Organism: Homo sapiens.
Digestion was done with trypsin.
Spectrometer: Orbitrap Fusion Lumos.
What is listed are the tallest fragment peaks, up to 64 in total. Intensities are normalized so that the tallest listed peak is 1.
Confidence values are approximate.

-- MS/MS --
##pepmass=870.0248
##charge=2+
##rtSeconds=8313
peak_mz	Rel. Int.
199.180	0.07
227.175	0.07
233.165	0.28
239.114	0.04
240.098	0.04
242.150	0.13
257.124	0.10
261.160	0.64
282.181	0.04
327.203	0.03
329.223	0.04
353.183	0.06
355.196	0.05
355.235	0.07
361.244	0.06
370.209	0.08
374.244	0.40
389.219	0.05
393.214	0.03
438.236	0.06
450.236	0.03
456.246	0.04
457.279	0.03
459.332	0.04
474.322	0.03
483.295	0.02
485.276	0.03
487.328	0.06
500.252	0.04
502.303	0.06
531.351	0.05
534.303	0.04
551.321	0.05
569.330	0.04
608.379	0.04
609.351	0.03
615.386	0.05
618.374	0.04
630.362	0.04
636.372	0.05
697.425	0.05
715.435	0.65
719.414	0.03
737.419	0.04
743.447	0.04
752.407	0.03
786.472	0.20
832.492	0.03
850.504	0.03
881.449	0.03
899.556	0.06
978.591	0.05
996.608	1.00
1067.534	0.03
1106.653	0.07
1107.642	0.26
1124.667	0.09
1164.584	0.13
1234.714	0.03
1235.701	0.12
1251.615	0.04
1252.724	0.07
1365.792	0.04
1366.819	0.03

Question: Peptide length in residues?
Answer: Residue count: 16.

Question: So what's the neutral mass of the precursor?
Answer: The neutral mass is 1738.035 Da, from (m/z − 1.00728) × 2.

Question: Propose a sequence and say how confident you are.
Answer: LFLLQQPLAPSGLTLK (very strong)

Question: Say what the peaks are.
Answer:
361.244	y3
531.351	y5
715.435	y7
786.472	y8
899.556	y9
996.608	y10
1124.667	y11
1252.724	y12
261.160	b2
374.244	b3
487.328	b4
615.386	b5
743.447	b6
697.425	y7-H2O
978.591	y10-H2O
1106.653	y11-H2O
1107.642	y11-NH3
1234.714	y12-H2O
1235.701	y12-NH3
233.165	a2
459.332	a4
199.180	internal LL-CO
227.175	internal LL
242.150	internal LQ
257.124	internal QQ
282.181	internal PLA
355.196	internal PSGL
355.235	internal LLQ
370.209	internal LQQ
456.246	internal PSGLT
483.295	internal LLQQ
502.303	internal FLLQ
569.330	internal PSGLTL
Apparently also in the isolation window: FDLNSPWEAFPVYR, 2+, precursor 870.92. Ions: y4 534.303, y6 752.407, y7 881.449, y8 1067.534, y9 1164.584, y10 1251.615